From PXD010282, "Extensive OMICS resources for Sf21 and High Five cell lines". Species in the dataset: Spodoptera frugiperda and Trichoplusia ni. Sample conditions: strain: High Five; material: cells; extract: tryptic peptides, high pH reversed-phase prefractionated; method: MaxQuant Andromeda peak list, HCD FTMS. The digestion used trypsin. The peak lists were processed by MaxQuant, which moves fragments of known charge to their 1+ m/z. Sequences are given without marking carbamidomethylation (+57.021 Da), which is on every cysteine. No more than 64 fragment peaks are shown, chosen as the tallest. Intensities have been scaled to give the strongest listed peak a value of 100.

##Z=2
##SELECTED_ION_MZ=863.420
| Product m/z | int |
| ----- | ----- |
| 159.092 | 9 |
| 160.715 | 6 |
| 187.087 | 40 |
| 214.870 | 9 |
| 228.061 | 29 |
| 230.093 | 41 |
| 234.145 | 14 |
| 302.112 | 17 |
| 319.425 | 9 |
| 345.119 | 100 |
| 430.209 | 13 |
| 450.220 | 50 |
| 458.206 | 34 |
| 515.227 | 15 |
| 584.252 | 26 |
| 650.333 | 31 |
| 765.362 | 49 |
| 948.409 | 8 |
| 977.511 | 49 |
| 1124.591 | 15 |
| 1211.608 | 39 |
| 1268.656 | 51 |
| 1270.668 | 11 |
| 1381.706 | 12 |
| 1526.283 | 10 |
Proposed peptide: [Carbamyl]-WDLGSFLVDSLSESK
Assignment confidence: probable
Modifications: carbamylation on the N-terminus; Theoretical neutral mass: 1724.8257 Da; Explained intensity: 80%; Neutral mass: 1724.825 Da; Order not fixed by the main ion series: L7-V8, S10-L11, S12-E13, S14-K15
Peak labels:
- W immonium, 159.092
- b1+, 230.093
- y2+, 234.145
- b2+, 345.119
- a3+, 430.209
- y4+, 450.220
- b3+, 458.206
- b4+, 515.227
- b5-H2O+, 584.252
- y6+, 650.333
- y7+, 765.362
- y9+, 977.511
- y10+, 1124.591
- y11+, 1211.608
- y12+, 1268.656
- y13+, 1381.706